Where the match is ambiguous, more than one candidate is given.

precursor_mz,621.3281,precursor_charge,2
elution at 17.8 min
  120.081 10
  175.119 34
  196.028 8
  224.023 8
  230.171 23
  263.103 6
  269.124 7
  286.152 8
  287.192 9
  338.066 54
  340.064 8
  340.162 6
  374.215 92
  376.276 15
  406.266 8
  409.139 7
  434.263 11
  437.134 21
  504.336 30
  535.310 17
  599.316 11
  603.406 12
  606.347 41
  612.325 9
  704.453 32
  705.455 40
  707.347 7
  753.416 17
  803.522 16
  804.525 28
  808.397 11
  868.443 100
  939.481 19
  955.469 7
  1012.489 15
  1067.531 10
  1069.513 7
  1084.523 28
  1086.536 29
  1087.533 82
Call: (tmt)-GFTAFDAQR
Confidence in the match: 99%
Molecular formula: C53[13C]4H85N14[15N]O16
Calculated monoisotopic mass: 1240.6403 Da
Bonds covered: 8 of 8
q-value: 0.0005
Protein match: EF-hand domain-containing protein (CHLRE_03g200000v5, A8IXR2)
Position in protein: 143-151
Observed mass: 1240.642 Da
Residues the ladder does not order: none
Fragment ions: {"b6": 868.443, "y3": 374.215, "b4": 606.347, "y1": 175.119, "cleaved tag": 230.171, "b7": 939.481, "b5": 753.416, "b3": 535.310, "b2": 434.263, "y7": 808.397, "F immonium": 120.081, "b8": 1067.531, "b1": 287.192, "parent-H2O 2+": 612.325, "a2": 406.266, "y2-NH3": 286.152, "y8": 955.469, "y6": 707.347, "int FD": 263.103}

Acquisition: The sample derives from Chlamydomonas reinhardtii. The protease here was trypsin. Note that the data were acquired on Orbitrap Fusion with HCD fragmentation.